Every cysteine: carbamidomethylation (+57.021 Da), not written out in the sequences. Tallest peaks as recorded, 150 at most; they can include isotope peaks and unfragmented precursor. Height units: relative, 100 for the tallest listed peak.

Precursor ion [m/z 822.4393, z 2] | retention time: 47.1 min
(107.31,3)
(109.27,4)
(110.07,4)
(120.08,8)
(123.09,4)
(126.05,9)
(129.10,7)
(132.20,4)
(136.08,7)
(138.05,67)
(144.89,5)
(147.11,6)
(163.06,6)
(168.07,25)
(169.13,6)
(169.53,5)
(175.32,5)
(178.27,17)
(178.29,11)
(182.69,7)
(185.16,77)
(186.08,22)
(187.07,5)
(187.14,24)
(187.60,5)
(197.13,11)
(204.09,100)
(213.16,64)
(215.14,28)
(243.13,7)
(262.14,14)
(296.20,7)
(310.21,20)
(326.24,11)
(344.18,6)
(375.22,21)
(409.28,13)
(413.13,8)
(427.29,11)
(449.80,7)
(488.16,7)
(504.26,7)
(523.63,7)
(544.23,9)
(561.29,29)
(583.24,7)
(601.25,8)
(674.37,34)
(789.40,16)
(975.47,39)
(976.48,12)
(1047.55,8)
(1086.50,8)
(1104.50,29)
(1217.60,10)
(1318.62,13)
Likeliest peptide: LVLTLEGEDLGELDK [0.99]
Modified residues: none; Theoretical neutral mass: 1642.8665 Da; Share of listed intensity explained: 53%; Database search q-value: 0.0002; Protein's organism: Homo sapiens; Termini: one end was not made by the enzyme; Stretches of unproven order: L1-V2, G7-E8
Interpreted peaks: y1 147.11, y2 262.14, y3 375.22, y4 504.26, y5 561.29, y6 674.37, y7 789.40, y9 975.47, y10 1104.50, b2 213.16, b3 326.24, b4 427.29, y1-H2O 129.10, y10-H2O 1086.50, b4-H2O 409.28, a2 185.16, internal EG 187.07, internal LT-CO 187.14, internal LT-H2O 197.13, internal LT 215.14, internal LE 243.13, internal TLE 344.18, y9 isotope 976.48

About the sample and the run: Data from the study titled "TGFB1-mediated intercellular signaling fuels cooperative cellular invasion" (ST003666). Species: Homo sapiens. Conditions of this sample: material: conditioned medium; strain: follower subpopulation. Cleaved with trypsin. Run on Thermo Orbitrap Fusion Lumos Tribrid, fragmented with HCD.